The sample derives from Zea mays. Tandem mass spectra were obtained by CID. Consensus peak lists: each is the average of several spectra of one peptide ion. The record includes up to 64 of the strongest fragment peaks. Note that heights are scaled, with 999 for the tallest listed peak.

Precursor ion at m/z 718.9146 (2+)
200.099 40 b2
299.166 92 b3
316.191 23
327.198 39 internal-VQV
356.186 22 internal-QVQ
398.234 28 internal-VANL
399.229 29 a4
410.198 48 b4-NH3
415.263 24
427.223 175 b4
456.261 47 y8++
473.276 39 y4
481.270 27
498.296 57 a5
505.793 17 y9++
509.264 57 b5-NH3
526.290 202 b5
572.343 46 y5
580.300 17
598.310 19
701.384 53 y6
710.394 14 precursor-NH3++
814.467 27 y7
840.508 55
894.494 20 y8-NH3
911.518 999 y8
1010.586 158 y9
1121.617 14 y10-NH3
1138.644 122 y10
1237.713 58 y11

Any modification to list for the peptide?
No modification to report.

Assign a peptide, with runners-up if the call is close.
AQVQVPLEVANLR
Estimated probability: 0.99
Other candidates: nothing close